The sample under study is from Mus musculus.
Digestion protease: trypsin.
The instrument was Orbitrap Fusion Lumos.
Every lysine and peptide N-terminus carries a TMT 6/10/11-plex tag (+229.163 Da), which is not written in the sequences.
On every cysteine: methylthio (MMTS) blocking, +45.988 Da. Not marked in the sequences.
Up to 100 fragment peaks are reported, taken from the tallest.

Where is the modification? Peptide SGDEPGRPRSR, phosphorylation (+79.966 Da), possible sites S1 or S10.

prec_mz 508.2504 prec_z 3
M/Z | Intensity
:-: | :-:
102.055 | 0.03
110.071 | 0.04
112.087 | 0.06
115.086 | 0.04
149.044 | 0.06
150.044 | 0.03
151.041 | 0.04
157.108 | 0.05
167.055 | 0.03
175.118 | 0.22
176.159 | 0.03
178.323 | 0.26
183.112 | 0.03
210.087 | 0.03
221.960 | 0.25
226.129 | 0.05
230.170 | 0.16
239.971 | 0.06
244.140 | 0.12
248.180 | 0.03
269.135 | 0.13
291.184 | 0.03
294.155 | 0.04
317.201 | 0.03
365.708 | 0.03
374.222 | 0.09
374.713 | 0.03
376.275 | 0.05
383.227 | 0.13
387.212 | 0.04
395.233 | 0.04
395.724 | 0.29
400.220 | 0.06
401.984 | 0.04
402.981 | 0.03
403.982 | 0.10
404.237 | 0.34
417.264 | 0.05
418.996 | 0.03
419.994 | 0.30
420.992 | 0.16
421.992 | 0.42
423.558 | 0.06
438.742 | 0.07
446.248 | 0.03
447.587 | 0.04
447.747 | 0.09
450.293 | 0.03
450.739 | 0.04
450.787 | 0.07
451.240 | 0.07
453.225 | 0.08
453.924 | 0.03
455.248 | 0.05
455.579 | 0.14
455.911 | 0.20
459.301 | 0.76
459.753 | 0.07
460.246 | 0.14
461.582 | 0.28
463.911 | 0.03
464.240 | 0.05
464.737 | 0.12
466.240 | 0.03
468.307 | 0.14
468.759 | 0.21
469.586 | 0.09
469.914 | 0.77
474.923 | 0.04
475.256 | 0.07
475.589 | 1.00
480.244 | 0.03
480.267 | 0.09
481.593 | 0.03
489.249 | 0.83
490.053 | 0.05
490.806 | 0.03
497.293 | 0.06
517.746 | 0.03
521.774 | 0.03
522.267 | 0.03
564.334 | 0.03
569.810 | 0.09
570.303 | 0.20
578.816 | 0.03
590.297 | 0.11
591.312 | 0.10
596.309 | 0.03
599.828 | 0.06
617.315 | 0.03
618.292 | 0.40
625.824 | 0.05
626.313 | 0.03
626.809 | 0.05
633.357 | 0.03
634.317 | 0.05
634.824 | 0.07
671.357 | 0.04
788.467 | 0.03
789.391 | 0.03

A modification at S10 accounts for b7++ at 464.737, b3 at 489.249 and b4 at 618.292, whereas one at S1 does not. The residue carrying it is S10: SGDEPGRPRS[+79.9663]R.

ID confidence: almost certain, 99%
Fragment ions:
mz,ion
102.055,imm. E
112.087,imm. R-NH3
157.108,y1-H2O
175.118,y1
230.170,intact tag
244.140,y2-H3PO4
317.201,b1
374.222,b2
404.237,y7-H3PO4++
453.225,y7++
464.737,b7++
468.759,y8-H3PO4++
475.589,precursor-H3PO4+++
489.249,b3
497.293,y4-H3PO4
517.746,y8++
564.334,int(PGRPR)
590.297,a4
591.312,b9++
618.292,b4
625.824,b10-H3PO4++